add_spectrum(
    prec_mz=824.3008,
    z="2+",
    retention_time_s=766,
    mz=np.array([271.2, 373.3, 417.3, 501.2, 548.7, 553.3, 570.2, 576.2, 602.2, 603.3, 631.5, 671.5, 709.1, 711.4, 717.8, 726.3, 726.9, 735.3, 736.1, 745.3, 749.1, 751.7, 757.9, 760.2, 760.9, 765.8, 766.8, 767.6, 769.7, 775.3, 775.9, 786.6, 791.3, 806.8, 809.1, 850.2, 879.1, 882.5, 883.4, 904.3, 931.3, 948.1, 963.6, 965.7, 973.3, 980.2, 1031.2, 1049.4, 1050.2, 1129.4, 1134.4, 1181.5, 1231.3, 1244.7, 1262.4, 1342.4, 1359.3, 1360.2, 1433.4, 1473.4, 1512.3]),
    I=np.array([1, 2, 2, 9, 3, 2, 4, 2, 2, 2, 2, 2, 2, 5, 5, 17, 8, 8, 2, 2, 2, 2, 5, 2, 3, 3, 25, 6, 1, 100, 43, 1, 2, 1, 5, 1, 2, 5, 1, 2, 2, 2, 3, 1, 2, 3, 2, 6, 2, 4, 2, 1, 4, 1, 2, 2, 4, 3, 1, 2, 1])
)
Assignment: KC[+57.0215]PDS[+79.9663]PNS[+79.9663]GQNQR
Confidence in the match: 0.99
PTMs: carbamidomethylation on C2, phosphorylation on S5 and phosphorylation on S8
Error: -2.4 ppm
Bonds covered: 5 of 12
Neutral mass: 1646.587 Da
Order taken from the database: K1-C2, P6-Q10, N11-R13
Ion assignments: 501.2 -> b(4), 570.2 -> b(5)-H3PO4, 711.4 -> y(12)-H3PO4++, 775.3 -> prec-H3PO4++, 882.5 -> y(8)-H3PO4, 883.4 -> y(8)-H3PO4 iso1, 948.1 -> b(8)-H3PO4, 980.2 -> y(8), 1049.4 -> y(9)-H3PO4, 1050.2 -> y(9)-H3PO4 iso1, 1129.4 -> y(9)-H2O, 1231.3 -> b(10), 1262.4 -> y(10), 1342.4 -> y(11)-NH3, 1359.3 -> y(11), 1360.2 -> y(11) iso1

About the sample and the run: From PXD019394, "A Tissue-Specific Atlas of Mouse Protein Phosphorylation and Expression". The sample was prepared from Mus musculus. Recorded for this sample: run type: fraction series; material: testis; extract: phosphopeptides, SCX-IMAC enrichment; fraction: 7. The proteins had been digested by trypsin. Mass spectrometer LTQ Orbitrap, fragmentation CID. Fragments were measured at unit resolution, so match them within 0.5 m/z.